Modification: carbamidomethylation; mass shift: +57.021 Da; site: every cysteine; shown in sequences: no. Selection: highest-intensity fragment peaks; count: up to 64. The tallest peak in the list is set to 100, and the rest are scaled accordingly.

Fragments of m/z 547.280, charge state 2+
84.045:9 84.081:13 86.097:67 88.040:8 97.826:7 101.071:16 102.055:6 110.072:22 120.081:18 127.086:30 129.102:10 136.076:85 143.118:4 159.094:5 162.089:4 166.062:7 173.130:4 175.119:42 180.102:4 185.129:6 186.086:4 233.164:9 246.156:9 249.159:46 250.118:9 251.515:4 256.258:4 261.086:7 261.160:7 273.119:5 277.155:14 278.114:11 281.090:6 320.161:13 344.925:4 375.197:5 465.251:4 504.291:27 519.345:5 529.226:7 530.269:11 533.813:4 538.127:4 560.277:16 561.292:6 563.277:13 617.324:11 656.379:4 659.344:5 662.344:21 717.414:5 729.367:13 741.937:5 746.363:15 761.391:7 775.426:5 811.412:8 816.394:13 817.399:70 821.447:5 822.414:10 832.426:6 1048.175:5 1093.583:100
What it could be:
1. YLAEIEEAR (99%)
Modifications: none | Formula: C48H76N12O17 | Monoisotopic mass: 1092.5451 Da | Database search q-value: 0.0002 | Observed mass: 1092.545 Da | Stretches of unproven order: Y1-L2, I5-E6
Peak labels: 84.045 imm(E-H2O); 86.097 imm(L/I); 102.055 imm(E); 136.076 imm(Y); 175.119 y1; 246.156 y2; 249.159 a2; 277.155 b2; 375.197 y3; 617.324 y5; 746.363 y6; 817.399 y7

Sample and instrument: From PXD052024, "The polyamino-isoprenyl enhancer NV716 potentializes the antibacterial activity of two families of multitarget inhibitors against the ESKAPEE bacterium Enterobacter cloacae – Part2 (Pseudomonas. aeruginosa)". The material is from Pseudomonas aeruginosa BWHPSA046. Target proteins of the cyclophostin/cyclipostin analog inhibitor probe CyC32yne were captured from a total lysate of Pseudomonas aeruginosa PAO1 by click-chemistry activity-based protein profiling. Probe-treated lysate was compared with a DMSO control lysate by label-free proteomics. Recorded for this sample: strain: PAO1; material: total cell lysate; extract: streptavidin enrichment of desthiobiotin-clicked proteins. Digest: trypsin. Acquisition instrument: Q Exactive Plus. Fragments with a clear isotope pattern were recalculated as singly charged ions.